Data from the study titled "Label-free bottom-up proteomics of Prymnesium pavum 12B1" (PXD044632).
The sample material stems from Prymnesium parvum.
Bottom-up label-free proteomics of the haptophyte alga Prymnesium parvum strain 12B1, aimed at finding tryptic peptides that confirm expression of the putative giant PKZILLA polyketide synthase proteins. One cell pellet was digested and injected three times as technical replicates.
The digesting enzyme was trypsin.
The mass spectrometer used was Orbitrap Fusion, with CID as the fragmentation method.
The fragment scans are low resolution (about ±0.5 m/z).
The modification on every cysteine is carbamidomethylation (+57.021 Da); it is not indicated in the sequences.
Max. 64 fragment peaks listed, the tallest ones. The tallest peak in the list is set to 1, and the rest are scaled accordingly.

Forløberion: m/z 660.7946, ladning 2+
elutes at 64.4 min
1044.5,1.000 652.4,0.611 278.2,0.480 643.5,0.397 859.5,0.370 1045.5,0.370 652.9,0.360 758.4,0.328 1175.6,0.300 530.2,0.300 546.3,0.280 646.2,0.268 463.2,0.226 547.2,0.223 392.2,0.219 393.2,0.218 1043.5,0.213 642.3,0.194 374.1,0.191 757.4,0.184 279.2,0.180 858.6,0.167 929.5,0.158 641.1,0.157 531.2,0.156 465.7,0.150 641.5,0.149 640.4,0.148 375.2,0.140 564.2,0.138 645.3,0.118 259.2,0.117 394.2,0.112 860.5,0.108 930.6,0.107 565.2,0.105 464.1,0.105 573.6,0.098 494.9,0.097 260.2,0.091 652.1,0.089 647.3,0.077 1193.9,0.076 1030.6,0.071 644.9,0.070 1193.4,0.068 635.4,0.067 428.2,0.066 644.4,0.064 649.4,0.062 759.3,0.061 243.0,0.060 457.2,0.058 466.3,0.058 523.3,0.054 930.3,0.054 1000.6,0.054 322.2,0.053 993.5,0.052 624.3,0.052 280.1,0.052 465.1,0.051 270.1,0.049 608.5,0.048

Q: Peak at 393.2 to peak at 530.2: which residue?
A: Observed 137.0, residue mass 137.1, matched to histidine (H).

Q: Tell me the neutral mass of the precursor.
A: (m/z − 1.00728) × 2 = 1319.575 Da.

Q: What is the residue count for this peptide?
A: 11 residues in total.

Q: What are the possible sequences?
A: [Formyl]-FTDATVQHDMK
Confidence in the match: 90%
Lower-ranked matches: none in contention

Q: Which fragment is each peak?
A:
- 259.2: b2-H2O
- 278.2: y2
- 374.1: b3-H2O
- 392.2: b3
- 393.2: y3
- 463.2: b4
- 530.2: y4
- 546.3: b5-H2O
- 564.2: b5
- 635.4: a6
- 640.4: y5-H2O
- 645.3: b6-H2O
- 652.1: precursor-H2O++
- 757.4: y6
- 858.6: y7
- 929.5: y8
- 1043.5: b9
- 1044.5: y9
- 1045.5: y9 isotope

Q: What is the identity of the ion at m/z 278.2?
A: At m/z 278.2 the ion is y2, which denotes the last 2 residues (MK), charge 1+.

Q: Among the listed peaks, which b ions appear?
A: b3, b4, b5 and b9.

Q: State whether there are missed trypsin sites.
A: None present.

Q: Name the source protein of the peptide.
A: Uncharacterized protein (AB1Y20_014575, A0AB34IES0), residues 98 to 108.